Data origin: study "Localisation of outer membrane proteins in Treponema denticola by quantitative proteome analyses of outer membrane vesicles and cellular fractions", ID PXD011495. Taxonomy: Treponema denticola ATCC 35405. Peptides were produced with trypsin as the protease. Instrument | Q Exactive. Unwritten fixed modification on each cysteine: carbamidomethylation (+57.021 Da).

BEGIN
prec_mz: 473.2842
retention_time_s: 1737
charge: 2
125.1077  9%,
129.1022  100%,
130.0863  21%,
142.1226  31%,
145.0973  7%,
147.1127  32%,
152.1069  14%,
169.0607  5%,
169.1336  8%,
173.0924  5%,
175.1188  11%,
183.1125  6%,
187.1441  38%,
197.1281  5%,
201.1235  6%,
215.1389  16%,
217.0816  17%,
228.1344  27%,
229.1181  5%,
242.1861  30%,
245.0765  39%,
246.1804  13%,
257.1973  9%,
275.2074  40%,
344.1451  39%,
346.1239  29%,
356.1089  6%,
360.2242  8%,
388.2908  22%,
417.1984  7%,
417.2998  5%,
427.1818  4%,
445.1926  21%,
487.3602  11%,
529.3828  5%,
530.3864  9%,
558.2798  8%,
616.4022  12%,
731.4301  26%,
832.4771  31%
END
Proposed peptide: LTDEVLKK (prob. 0.99)
Calculated monoisotopic mass: 944.5542 Da; Intensity explained: 62%
Labelled peaks: y1-H2O at 129.1022, y1-NH3 at 130.0863, y1 at 147.1127, a2 at 187.1441, b2-H2O at 197.1281, b2 at 215.1389, y2-H2O at 257.1973, y2 at 275.2074, int. DEV at 344.1451, int. TDE at 346.1239, y3 at 388.2908, int. TDEV at 445.1926, y4 at 487.3602, b5 at 558.2798, y5 at 616.4022, y6 at 731.4301, y7 at 832.4771